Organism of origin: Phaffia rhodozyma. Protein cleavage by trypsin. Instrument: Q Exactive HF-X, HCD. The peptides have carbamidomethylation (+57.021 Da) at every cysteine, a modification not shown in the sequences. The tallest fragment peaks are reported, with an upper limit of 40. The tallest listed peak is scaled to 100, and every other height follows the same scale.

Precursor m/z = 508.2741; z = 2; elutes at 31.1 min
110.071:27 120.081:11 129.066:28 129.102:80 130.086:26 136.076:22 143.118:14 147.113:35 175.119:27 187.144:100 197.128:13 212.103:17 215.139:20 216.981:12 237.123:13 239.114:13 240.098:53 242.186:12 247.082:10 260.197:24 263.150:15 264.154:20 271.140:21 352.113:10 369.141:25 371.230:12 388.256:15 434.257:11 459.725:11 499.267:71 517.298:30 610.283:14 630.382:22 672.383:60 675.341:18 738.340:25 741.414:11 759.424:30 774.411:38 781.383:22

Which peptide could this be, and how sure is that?
QQELEQLK
Posterior probability: 99%

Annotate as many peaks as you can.
147.113 -> y1, 260.197 -> y2, 388.256 -> y3, 517.298 -> y4, 630.382 -> y5, 759.424 -> y6, 129.102 -> y1-H2O, 130.086 -> y1-NH3, 242.186 -> y2-H2O, 371.230 -> y3-NH3, 741.414 -> y6-H2O, 239.114 -> b2-H2O, 240.098 -> b2-NH3, 369.141 -> b3-NH3, 610.283 -> b5-H2O, 738.340 -> b6-H2O, 499.267 -> precursor-H2O(2+)

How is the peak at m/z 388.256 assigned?
The signal at m/z 388.256 corresponds to y3, namely the last 3 residues (QLK), charge 1+.

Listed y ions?
y1, y2, y3, y4, y5 and y6.

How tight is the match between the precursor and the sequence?
m/z (calc) = 508.2746; error = -0.9 ppm.

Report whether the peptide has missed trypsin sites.
None.